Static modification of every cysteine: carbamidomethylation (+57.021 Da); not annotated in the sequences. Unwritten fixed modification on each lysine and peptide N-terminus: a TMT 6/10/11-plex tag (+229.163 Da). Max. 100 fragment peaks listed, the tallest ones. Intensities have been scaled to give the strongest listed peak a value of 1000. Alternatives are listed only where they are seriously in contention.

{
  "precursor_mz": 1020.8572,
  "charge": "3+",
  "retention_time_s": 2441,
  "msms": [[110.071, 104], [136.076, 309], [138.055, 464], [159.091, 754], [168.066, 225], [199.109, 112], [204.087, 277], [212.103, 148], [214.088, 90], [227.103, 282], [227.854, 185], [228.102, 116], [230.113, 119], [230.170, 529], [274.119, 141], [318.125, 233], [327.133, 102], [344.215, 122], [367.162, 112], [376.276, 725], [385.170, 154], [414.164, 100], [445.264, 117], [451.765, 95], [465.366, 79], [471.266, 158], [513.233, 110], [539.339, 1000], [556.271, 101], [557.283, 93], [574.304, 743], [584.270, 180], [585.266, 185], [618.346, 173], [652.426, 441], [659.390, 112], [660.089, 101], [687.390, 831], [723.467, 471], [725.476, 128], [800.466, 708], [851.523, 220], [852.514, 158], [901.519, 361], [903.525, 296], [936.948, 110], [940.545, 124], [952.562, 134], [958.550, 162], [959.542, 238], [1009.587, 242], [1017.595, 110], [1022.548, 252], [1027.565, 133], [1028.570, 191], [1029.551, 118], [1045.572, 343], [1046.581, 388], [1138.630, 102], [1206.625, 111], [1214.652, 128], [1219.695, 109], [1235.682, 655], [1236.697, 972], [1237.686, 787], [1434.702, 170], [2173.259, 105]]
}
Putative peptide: NTEILTGSWSDQTYPEGTQAIYK [confident, 99%]
PTMs: only the fixed ones
Molecular formula: C131[13C]8H212N30[15N]2O45
Precursor error: +0.1 ppm
Explained intensity: 63%
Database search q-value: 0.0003
Protein: Complement factor H (CFH, P08603)
Residues the ladder does not order: W9-Y14
Assigned peaks:
- y1, 376.276
- y2, 539.339
- y3, 652.426
- y4, 723.467
- y5, 851.523
- y6, 952.562
- y7, 1009.587
- y8, 1138.630
- y9, 1235.682
- y9++, 618.346
- b1, 344.215
- b2, 445.264
- b3, 574.304
- b4, 687.390
- b5, 800.466
- b6, 901.519
- b7, 958.550
- b8, 1045.572
- b3-NH3, 557.283
- b7-H2O, 940.545
- b8-H2O, 1027.565
- a4, 659.390
- int. PE-CO, 199.109
- int. QT-H2O, 212.103
- int. PE, 227.103
- int. QT, 230.113
- int. SW, 274.119
- int. PEGT, 385.170
- int. PEGTQ, 513.233
- int. PEGTQA, 584.270
- immonium Y, 136.076
- immonium W, 159.091
- whole tag, 230.170
- b8 M+1, 1046.581

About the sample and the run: The material is from Homo sapiens. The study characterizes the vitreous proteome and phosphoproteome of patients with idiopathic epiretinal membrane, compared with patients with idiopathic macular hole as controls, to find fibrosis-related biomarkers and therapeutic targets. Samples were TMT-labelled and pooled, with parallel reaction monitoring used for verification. Experimental condition: material: vitreous humor. Enzymatic digestion was performed using trypsin. The measurements used Orbitrap Exploris 480 as the mass spectrometer and HCD for fragmentation.